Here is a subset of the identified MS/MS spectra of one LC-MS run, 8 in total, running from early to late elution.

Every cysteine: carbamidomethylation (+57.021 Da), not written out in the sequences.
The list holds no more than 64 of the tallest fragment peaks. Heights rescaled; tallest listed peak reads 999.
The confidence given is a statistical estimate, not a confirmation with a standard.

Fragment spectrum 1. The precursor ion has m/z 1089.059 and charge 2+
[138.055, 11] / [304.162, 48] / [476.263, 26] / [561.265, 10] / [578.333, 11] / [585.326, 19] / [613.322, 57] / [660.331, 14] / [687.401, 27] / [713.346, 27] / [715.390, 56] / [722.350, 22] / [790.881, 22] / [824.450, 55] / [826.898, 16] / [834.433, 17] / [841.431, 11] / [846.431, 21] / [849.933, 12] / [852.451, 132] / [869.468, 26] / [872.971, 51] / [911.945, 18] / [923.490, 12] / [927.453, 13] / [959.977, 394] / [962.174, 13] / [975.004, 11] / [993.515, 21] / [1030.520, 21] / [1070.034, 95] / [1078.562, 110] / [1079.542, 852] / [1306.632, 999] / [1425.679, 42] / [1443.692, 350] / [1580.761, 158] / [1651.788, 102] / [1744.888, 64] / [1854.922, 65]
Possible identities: {"QKPGIAHHPESFSVVAADER isolated at M+2": 0.99}
Modified residues: none
Theoretical neutral mass: 2174.0869 Da
Matched intensity: 86%
Backbone bonds with an ion: 10 of 19
Residues whose order the peaks leave open: Q1-K2, P3-I5, P9-S11, S13-V14, A16-D18, E19-R20
Peak assignments:
  304.16 y2
  476.26 internal PGIAH
  561.27 y5
  578.33 b6-NH3
  613.32 internal PGIAHH
  660.33 y6
  713.35 y13-H2O++
  715.39 b7-NH3
  722.35 y13++
  790.88 y14++
  834.43 b16-H2O++
  846.43 y8
  852.45 b8-NH3
  869.47 b8
  959.98 y18++
  993.52 y9
  1079.54 precursor-NH3++
  1306.63 y12
  1425.68 y13-H2O
  1443.69 y13
  1580.76 y14
  1651.79 y15
  1854.92 b18-NH3

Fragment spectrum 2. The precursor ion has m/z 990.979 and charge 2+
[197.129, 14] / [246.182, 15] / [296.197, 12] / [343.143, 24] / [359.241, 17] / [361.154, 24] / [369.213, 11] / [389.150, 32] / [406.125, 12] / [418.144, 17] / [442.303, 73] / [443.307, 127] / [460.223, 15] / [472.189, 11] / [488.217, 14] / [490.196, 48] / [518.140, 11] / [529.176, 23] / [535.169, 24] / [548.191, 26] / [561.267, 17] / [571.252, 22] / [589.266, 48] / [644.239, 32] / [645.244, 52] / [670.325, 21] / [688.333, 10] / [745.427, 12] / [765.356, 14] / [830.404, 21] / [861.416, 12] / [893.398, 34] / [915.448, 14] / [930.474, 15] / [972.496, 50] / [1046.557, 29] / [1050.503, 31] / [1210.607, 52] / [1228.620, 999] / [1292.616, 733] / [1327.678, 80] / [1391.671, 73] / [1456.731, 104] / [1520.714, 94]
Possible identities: {"VTCVEVPTTVESM(ox)GDALR isolated at M+1": 0.90}
Modified residues: oxidation on M13
Theoretical neutral mass: 1978.9340 Da
Matched intensity: 75%
Backbone bonds with an ion: 6 of 17
Residues whose order the peaks leave open: V1-C3, P7-E11, S12-D15, A16-R18
Peak assignments:
  343.14 b3-H2O
  359.24 y3
  361.15 b3
  389.15 internal CVE
  460.22 b4
  488.22 internal CVEV
  490.20 internal TCVE
  561.27 a5
  571.25 b5-H2O
  589.27 b5
  670.33 b6-H2O
  688.33 b6
  765.36 y7
  830.40 y8-CH4SO
  1228.62 y12-CH4SO
  1292.62 y12
  1327.68 y13-CH4SO
  1456.73 y14-CH4SO
  1520.71 y14

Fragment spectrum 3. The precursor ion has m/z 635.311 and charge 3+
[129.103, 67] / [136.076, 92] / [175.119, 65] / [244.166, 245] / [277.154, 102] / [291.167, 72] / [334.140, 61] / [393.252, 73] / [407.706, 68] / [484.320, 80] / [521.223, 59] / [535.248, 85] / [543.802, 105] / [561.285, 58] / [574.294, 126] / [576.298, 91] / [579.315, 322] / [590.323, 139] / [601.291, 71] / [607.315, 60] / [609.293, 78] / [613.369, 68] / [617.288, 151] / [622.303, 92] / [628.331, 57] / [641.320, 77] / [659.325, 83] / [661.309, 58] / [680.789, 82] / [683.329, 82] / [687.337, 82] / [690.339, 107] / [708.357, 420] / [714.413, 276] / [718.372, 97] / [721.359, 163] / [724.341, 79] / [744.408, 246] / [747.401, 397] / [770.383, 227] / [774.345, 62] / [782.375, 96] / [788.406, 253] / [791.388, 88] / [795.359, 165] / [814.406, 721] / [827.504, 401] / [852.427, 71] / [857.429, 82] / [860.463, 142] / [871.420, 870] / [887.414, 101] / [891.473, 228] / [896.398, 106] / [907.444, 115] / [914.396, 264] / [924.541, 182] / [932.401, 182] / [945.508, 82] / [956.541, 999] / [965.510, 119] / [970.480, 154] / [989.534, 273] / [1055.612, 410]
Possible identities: {"GKETWGDGTVYEGEFVK isolated at M+2": 0.90}
Modified residues: none
Theoretical neutral mass: 1900.8843 Da
Matched intensity: 26%
Backbone bonds with an ion: 7 of 16
Residues whose order the peaks leave open: G1-G6, G8-T9, G13-E14, F15-K17
Peak assignments:
  129.10 y1-H2O
  136.08 imm. Y
  334.14 internal GEF
  393.25 y3
  579.32 y5
  622.30 y11++
  659.33 b6
  690.34 y6-H2O
  708.36 y6
  774.35 b7
  871.42 y7
  914.40 b9-H2O
  932.40 b9
  970.48 y8

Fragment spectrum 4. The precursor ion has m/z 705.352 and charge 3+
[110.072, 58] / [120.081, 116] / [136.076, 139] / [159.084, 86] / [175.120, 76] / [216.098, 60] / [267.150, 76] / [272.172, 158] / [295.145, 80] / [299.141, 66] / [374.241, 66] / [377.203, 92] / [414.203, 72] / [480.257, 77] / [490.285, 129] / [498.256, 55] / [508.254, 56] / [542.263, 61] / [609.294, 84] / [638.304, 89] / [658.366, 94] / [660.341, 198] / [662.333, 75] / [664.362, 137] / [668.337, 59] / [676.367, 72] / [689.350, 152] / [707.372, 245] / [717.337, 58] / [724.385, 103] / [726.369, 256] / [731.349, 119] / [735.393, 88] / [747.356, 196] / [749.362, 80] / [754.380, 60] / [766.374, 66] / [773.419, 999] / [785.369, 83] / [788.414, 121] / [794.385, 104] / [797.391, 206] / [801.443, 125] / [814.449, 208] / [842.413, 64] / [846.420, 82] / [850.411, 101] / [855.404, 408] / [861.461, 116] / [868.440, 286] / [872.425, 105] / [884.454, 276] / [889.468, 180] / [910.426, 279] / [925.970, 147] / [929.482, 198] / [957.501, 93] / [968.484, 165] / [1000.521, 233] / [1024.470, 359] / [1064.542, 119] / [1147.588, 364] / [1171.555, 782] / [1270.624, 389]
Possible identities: {"FFVNPGSATGAYQPWLTEK isolated at M+1": 0.99}
Modified residues: none
Theoretical neutral mass: 2112.0316 Da
Matched intensity: 27%
Backbone bonds with an ion: 9 of 18
Residues whose order the peaks leave open: V3-N4, P5-G6, A8-A11, Y12-Q13, T17-K19
Peak assignments:
  120.08 imm. F
  136.08 imm. Y
  216.10 internal GSA
  267.15 a2
  295.15 b2
  377.20 y3
  490.29 y4
  508.25 b4
  662.33 b6
  676.37 y5
  726.37 y13++
  731.35 b7-H2O
  749.36 b7
  773.42 y6
  884.45 y7-NH3
  1064.54 y8

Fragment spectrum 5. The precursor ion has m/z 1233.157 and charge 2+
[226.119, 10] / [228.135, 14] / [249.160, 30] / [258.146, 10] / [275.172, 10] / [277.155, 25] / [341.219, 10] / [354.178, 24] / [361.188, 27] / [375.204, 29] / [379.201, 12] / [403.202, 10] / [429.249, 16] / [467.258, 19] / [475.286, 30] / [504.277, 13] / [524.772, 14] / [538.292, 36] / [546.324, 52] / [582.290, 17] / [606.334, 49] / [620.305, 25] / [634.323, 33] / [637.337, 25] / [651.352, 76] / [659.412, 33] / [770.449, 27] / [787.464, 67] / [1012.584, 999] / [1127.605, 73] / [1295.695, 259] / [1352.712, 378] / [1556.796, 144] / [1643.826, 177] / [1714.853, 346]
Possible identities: {"YILNFVASGFGPADPQQLASLQK isolated at M+1": 0.99}
Modified residues: none
Theoretical neutral mass: 2463.2798 Da
Matched intensity: 93%
Backbone bonds with an ion: 15 of 22
Residues whose order the peaks leave open: Y1-I2, L3-N4, G9-F10, P12-A13, P15-Q16, S20-L21, Q22-K23
Peak assignments:
  226.12 internal PQ
  228.14 internal LN
  249.16 a2
  258.15 y2-NH3
  275.17 y2
  277.16 b2
  341.22 internal ILN
  354.18 internal PQQ
  361.19 internal NFV
  375.20 internal LNF
  467.26 internal PQQL
  475.29 y4
  504.28 b4
  546.32 y5
  634.32 b5-NH3
  651.35 b5
  659.41 y6
  770.45 y7-NH3
  787.46 y7
  1012.58 y9
  1127.61 y10
  1295.70 y12
  1352.71 y13
  1556.80 y15
  1643.83 y16
  1714.85 y17

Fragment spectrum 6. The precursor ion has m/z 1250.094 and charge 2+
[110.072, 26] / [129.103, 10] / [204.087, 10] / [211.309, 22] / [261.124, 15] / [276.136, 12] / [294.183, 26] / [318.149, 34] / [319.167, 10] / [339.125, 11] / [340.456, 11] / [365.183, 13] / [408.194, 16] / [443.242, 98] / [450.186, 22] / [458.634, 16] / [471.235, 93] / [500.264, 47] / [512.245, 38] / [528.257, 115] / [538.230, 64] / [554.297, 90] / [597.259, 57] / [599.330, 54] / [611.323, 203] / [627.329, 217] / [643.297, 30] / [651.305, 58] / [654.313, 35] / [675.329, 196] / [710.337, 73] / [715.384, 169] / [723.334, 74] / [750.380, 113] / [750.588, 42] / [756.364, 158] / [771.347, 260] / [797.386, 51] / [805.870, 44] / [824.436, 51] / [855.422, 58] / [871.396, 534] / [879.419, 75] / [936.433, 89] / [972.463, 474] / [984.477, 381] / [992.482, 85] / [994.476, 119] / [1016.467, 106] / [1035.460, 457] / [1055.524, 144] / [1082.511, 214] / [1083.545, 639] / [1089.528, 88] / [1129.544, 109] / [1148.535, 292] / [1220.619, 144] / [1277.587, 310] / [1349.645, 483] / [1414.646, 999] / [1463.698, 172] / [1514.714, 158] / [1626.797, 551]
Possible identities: {"YGIHGVEDLVHEIYTCGPYFK isolated at M+2": 0.90}
Modified residues: only the fixed ones
Theoretical neutral mass: 2496.1784 Da
Matched intensity: 76%
Backbone bonds with an ion: 15 of 20
Residues whose order the peaks leave open: Y1-I3, Y14-T15, P18-Y19, F20-K21
Peak assignments:
  110.07 imm. H
  129.10 y1-H2O
  261.12 internal PY
  294.18 y2
  408.19 internal PYF
  443.24 a4
  471.24 b4
  500.26 a5
  528.26 b5
  538.23 internal IYTC
  554.30 y4
  599.33 a6
  611.32 y5
  627.33 b6
  675.33 b12++
  756.36 b7
  771.35 y6
  871.40 b8
  972.46 b17++
  984.48 b9
  1035.46 y8
  1082.51 y18++
  1083.55 b10
  1148.54 y9
  1220.62 b11
  1277.59 y10
  1349.65 b12
  1414.65 y11
  1626.80 y13

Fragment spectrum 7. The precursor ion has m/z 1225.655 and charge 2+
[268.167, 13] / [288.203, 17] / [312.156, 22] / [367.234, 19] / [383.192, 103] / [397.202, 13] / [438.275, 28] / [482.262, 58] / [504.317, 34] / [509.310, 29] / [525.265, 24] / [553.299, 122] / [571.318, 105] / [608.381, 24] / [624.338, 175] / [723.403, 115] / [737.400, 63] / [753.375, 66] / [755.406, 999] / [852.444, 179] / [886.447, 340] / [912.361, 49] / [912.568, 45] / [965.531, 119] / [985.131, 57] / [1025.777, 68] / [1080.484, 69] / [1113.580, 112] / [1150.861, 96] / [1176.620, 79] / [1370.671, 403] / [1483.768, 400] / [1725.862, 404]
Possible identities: {"DPVAVAAVELLEQNLMPSPGELR isolated at M+2": 0.99}
Modified residues: none
Theoretical neutral mass: 2447.2730 Da
Matched intensity: 77%
Backbone bonds with an ion: 14 of 22
Residues whose order the peaks leave open: D1-V3, E12-Q13, N14-L15, P17-S18, P19-E21, L22-R23
Peak assignments:
  268.17 internal PVA
  288.20 y2
  312.16 b3
  367.23 internal PVAV
  383.19 b4
  438.28 internal PVAVA
  482.26 b5
  509.31 internal PVAVAA
  553.30 b6
  571.32 y5
  624.34 b7
  723.40 b8
  737.40 y7-H2O
  755.41 y7
  852.44 b9
  886.45 y8
  965.53 b10
  1113.58 y10
  1370.67 y12
  1483.77 y13

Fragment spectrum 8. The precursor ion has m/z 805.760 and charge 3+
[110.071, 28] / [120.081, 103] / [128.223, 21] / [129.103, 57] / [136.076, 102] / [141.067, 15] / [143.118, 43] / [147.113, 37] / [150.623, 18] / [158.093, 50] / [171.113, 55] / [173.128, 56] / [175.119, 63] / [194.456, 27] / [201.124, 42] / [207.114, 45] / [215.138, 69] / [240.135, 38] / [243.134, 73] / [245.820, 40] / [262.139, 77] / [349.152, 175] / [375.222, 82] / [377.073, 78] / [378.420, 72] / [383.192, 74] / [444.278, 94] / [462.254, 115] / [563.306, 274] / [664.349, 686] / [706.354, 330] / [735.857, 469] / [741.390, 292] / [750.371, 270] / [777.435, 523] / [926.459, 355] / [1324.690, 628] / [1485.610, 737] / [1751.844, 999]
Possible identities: {"AVTCLFFSLLEDQLITTSIDK isolated at M+1": 0.90}
Modified residues: only the fixed ones
Theoretical neutral mass: 2413.2451 Da
Matched intensity: 33%
Backbone bonds with an ion: 9 of 20
Residues whose order the peaks leave open: A1-V2, T3-S8, L9-L14
Peak assignments:
  120.08 imm. F
  129.10 y1-H2O
  143.12 a2
  147.11 y1
  171.11 b2
  262.14 y2
  375.22 y3
  462.25 y4
  563.31 y5
  664.35 y6
  777.44 y7
  926.46 b8

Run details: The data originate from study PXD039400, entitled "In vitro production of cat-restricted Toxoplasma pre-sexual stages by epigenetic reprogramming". The study's record names Homo sapiens and Toxoplasma gondii RH. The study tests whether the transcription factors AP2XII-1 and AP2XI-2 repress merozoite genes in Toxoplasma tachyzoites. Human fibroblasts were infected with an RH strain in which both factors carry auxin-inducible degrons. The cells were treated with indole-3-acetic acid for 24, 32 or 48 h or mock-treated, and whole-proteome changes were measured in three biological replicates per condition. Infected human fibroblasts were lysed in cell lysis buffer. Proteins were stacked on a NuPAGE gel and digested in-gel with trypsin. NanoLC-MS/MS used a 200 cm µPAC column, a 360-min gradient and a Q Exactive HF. Conditions of this sample: strain: RH AP2XII-1 mAID / AP2XI-2 mAID; material: infected human foreskin fibroblast cells; genotype: AP2XII-1 and AP2XI-2 conditional double knockdown (auxin-inducible degron); treatment: indole-3-acetic acid (AP2 depletion); time: 48 h; medium: DMEM with 10% fetal bovine serum. Cleavage enzyme: trypsin. Data were collected on Q Exactive HF.